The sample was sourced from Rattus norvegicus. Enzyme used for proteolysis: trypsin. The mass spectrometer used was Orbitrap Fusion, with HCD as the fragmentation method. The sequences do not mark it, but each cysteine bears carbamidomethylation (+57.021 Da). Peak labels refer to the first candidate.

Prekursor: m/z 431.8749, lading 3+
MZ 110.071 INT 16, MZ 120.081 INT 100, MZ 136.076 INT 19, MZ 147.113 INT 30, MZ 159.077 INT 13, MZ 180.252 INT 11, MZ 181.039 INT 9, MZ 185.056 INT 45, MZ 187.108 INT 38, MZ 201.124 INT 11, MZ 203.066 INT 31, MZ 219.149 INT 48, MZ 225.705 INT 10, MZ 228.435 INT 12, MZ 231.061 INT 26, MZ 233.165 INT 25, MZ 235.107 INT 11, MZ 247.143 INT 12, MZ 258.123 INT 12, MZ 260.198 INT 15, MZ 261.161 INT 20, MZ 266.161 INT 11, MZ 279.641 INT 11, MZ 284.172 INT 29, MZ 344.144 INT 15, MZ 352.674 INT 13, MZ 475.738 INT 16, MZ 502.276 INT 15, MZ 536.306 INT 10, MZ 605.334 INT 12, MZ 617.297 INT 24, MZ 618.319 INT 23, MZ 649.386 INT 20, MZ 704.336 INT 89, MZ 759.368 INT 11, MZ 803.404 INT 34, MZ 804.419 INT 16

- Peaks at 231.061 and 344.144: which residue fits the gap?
  The gap comes to 113.083. The residue that fits is leucine or isoleucine (L/I), residue mass 113.084.

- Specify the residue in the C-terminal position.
  That is lysine (K).

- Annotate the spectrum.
  147.113 -> y1, 284.172 -> y2, 502.276 -> y4, 617.297 -> y5, 704.336 -> y6, 352.674 -> y6^2+, 803.404 -> y7, 475.738 -> y8^2+, 231.061 -> b2, 344.144 -> b3, 266.161 -> y2-H2O, 203.066 -> a2, 187.108 -> int VS, 219.149 -> int FV-CO, 233.165 -> int LF-CO, 247.143 -> int FV, 261.161 -> int LF, 110.071 -> immonium H, 120.081 -> immonium F

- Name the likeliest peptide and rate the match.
  DDLFVSDAFHK
Reliability: 99%
Lower-ranked matches: none in contention

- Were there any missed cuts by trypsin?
  No.

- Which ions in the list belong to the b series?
  b2 and b3.